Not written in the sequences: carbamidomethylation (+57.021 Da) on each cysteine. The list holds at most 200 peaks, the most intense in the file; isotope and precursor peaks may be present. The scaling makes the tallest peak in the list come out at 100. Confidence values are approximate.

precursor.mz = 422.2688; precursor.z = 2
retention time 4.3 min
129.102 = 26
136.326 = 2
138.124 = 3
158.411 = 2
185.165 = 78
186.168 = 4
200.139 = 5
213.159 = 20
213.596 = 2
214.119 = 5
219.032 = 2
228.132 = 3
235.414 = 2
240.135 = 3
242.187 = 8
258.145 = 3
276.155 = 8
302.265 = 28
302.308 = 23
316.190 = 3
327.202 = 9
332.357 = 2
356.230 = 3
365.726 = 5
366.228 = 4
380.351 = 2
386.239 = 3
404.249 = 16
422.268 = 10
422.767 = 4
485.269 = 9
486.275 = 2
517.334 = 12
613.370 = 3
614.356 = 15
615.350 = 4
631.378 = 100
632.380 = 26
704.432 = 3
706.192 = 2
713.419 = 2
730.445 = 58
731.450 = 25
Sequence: IVNLKEK (prob. 99%)
Modifications: none
Chemical formula: C38H70N10O11
Precursor mass error: +0.6 ppm
Bonds covered: 5 of 6
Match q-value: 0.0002
Observed mass: 842.523 Da
Annotation: 129.10 = y1-H2O | 185.17 = a2 | 186.17 = a2 13C | 200.14 = int. NL-CO | 213.16 = b2 | 214.12 = int. VN | 228.13 = int. NL | 242.19 = int. LK | 258.15 = y2-H2O | 276.16 = y2 | 316.19 = y5^2 | 327.20 = b3 | 356.23 = int. NLK | 365.73 = y6^2 | 366.23 = y6^2 13C | 386.24 = y3-H2O | 404.25 = y3 | 422.27 = p^2 | 422.77 = p^2 13C | 485.27 = int. NLKE | 486.28 = int. NLKE 13C | 517.33 = y4 | 613.37 = y5-H2O | 614.36 = y5-NH3 | 631.38 = y5 | 632.38 = y5 13C | 713.42 = y6-NH3 | 730.45 = y6 | 731.45 = y6 13C

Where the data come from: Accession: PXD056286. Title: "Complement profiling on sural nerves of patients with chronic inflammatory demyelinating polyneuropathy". Material from Homo sapiens was analysed. Sample details: material: sural nerve. The digest was prepared with trypsin. Tandem mass spectra were obtained on Q Exactive HF by means of HCD fragmentation.